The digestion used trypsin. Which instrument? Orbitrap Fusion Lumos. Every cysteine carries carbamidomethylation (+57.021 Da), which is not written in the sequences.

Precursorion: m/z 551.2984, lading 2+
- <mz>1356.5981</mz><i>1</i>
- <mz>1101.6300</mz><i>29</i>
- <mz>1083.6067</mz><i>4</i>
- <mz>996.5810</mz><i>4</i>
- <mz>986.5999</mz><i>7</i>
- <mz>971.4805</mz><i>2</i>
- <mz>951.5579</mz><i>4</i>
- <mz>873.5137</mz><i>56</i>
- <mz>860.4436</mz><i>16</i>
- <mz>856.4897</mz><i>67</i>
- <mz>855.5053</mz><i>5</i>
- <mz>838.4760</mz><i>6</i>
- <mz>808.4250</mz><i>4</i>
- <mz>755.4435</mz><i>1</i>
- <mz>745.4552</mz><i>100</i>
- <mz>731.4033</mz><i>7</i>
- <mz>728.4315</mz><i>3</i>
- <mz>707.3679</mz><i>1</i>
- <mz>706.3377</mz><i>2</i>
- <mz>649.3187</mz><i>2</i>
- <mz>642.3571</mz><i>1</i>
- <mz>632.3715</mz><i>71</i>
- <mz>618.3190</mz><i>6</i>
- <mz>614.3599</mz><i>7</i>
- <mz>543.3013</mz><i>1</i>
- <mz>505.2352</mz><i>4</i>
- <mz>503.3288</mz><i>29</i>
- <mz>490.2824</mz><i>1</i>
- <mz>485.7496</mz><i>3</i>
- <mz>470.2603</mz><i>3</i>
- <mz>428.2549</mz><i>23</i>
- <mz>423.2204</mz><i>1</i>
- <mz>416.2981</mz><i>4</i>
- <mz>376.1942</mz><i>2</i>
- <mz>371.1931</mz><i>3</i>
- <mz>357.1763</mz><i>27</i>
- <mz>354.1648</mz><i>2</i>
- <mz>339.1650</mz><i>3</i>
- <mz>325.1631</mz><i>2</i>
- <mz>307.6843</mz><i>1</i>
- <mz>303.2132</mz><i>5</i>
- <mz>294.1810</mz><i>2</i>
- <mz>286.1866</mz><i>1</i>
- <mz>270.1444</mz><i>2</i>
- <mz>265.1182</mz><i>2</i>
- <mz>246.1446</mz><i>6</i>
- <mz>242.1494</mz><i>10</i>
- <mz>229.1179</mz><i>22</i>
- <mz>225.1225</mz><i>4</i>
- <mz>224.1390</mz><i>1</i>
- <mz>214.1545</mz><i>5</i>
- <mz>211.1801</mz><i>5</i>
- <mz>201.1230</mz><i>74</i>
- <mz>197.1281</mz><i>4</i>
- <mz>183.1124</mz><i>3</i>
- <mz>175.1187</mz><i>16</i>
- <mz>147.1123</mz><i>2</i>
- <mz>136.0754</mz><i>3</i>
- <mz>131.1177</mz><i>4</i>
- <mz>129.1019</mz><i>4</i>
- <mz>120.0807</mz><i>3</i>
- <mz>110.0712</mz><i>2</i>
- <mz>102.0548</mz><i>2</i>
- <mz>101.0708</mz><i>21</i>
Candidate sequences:
1. LQELLESNR (90%)
Modified residues: none | Calculated monoisotopic mass: 1100.5826 Da | Neutral mass: 1100.582 Da | Order taken from the database: L1-Q2, S7-N8
Ions assigned: 175.1187 y1 | 376.1942 y3 | 505.2352 y4 | 618.3190 y5 | 731.4033 y6 | 860.4436 y7 | 242.1494 b2 | 371.1931 b3 | 971.4805 y8-NH3 | 485.7496 y8-H2O 2+ | 224.1390 b2-H2O | 225.1225 b2-NH3 | 354.1648 b3-NH3 | 214.1545 a2 | 101.0708 imm. Q | 102.0548 imm. E
Probable second peptide in the scan: DLQIESLKR (2+, m/z 551.32): 229.1179 b2 | 303.2132 y2 | 357.1763 b3 | 416.2981 y3 | 470.2603 b4 | 503.3288 y4 | 632.3715 y5 | 745.4552 y6 | 873.5137 y7 | 986.5999 y8